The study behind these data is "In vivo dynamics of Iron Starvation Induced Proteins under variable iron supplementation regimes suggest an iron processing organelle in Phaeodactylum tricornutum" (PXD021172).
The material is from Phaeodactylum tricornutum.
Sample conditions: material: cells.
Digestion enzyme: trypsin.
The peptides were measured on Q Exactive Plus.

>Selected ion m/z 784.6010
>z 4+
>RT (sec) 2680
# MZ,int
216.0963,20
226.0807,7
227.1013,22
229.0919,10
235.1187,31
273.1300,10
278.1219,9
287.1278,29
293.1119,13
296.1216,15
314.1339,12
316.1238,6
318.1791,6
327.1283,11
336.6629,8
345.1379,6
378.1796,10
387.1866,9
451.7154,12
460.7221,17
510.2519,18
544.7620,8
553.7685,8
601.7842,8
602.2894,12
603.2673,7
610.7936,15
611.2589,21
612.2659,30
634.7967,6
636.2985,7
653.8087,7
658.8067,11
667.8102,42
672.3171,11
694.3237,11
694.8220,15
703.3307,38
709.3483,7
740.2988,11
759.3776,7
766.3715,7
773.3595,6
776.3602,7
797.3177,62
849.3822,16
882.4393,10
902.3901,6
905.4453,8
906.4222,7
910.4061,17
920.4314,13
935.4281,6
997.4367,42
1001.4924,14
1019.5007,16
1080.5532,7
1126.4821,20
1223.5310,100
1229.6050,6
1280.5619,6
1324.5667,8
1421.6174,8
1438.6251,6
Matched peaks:
| m/z | ion |
|---|---|
| 1223.53 | y_10 |
| 797.32 | y_6 |
| 667.81 | b_12²⁺ |
| 997.44 | y_8 |
| 703.33 | b_13²⁺ |
| 235.12 | b_2 |
| 612.27 | y_10²⁺ |
| 287.13 | b_5²⁺ |
| 227.10 | internal-PE |
| 611.26 | y_4 |
| 1126.48 | y_9 |
| 216.10 | internal-NT |
| 510.25 | b_9²⁺ |
| 910.41 | y_7 |
| 460.72 | b_8²⁺ |
| 1019.50 | b_9 |
| 849.38 | b_15²⁺ |
| 694.82 | b_13-NH3²⁺ |
| 296.12 | internal-PES-H2O |
| 610.79 | b_11²⁺ |
| 1001.49 | b_9-H2O |
| 293.11 | internal-YE |
| 920.43 | b_8 |
| 602.29 | b_11-H2O²⁺ isotope |
| 451.72 | b_8-H2O²⁺ |
| 314.13 | internal-PES |
| 672.32 | b_6 |
| 694.32 | b_13-H2O²⁺ |
| 740.30 | y_5 |
| 327.13 | internal-ENT-H2O |
| 658.81 | b_12-H2O²⁺ |
| 229.09 | internal-NN |
| 378.18 | b_7-H2O²⁺ |
| 387.19 | b_7²⁺ |
| 278.12 | b_5-H2O²⁺ |
| 601.78 | b_11-H2O²⁺ |
| 336.66 | b_6²⁺ |
| 544.76 | b_10-H2O²⁺ |
| 1421.62 | y_12-NH3 |
| 553.77 | b_10²⁺ |
| 1324.57 | y_11 |
| 776.36 | b_14-NH3²⁺ |
| 603.27 | y_10-H2O²⁺ |
| 773.36 | b_7 |
| 1438.63 | y_12 |
| 316.12 | internal-SNN |
| 345.14 | internal-ENT |
Call: HPGSH[+57.0215]VTFVSNNAYENTPESLGEC[+57.0215]FER 0.60; or H[+57.0215]PGSHVTFVSNNAYENTPESLGEC[+57.0215]FER 0.05